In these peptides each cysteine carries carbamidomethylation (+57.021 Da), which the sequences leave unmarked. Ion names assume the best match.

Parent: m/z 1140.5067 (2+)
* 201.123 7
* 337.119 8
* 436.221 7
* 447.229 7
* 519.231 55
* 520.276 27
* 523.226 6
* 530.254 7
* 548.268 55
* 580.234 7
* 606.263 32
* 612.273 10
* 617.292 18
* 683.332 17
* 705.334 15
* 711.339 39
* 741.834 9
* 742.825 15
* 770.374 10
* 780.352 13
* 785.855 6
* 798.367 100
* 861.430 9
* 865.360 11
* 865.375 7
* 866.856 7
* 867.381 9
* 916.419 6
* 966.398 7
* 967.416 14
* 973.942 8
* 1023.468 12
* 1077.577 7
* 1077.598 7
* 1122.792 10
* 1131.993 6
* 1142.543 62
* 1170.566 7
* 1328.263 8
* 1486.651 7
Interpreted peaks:
y4	519.231
y5 +S	606.263
y6 +V	705.334
y7 +C	865.360
y8 +T	966.398
y13++	741.834
y15++ +YS	866.856
y16++ +V	916.419
b5	548.268
b6 +Y	711.339
b7 +S	798.367
b9 +PQ	1023.468
b5-H2O	530.254
b7-H2O	780.352
a5	520.276
a6	683.332
parent-NH3++	1131.993
Proposed peptide: GYDLVYSPQSGFTCVSPCSR [firm]
Modifications: only the fixed ones; Precursor mass error: +0.1 ppm; Intensity explained: 62%; Cleavages seen: 10 of 19

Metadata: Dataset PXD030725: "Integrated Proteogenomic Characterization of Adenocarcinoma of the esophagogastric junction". The sample derives from Homo sapiens. The digest was prepared with trypsin. The instrument used was autoflex.